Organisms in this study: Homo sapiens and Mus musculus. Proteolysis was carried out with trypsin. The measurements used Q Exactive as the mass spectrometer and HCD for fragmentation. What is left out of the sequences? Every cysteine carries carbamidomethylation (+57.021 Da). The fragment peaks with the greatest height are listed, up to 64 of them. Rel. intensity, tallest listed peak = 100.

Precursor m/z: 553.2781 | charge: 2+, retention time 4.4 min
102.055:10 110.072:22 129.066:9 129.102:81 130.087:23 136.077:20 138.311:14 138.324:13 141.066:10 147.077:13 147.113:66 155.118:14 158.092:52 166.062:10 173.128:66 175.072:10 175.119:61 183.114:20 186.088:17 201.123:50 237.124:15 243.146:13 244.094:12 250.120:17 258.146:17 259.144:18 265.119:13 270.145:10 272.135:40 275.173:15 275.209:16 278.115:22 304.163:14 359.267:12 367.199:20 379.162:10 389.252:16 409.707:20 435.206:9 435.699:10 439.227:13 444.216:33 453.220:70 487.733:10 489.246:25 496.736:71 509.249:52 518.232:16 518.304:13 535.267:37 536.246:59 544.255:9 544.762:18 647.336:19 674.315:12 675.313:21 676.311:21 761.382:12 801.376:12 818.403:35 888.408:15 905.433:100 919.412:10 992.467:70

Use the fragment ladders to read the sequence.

Precursor m/z 553.2781, charge 2+, neutral mass 1104.542 Da.

y-ion series, C-terminus onward, starting at 19.018 (water plus a proton):
y1 147.113: +128.095 = K
y2 275.209: +128.096 = K
y3 389.252: +114.043 = N
y5 647.336: +258.084 = tentatively E + E
y6 761.382: +114.046 = N
y7 818.403: +57.021 = G
y8 905.433: +87.030 = S
y9 992.467: +87.034 = S
From the last y ion up to MH+: 113.08 = L/I

Together the steps give LSSGN<258.084>NKK, with each open stretch written as its mass. Leu and Ile weigh the same, so both are written L.

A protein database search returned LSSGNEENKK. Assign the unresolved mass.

258.084 = EE (calculated 258.085)
Calculated mass 1104.541 Da; observed 1104.542 Da.

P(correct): 99%
Fragment annotation:
  102.055 immonium E
  129.102 y_1-H2O
  130.087 y_1-NH3
  147.077 int SS-CO
  147.113 y_1
  173.128 a_2
  175.072 int SS
  183.114 b_2-H2O
  201.123 b_2
  243.146 int NK
  244.094 int NE
  270.145 b_3-H2O
  275.209 y_2
  389.252 y_3
  409.707 y_7++
  444.216 y_8-H2O++
  453.220 y_8++
  487.733 y_9-H2O++
  496.736 y_9++
  544.762 precursor-NH3++
  647.336 y_5
  761.382 y_6
  801.376 y_7-NH3
  818.403 y_7
  888.408 y_8-NH3
  905.433 y_8
  992.467 y_9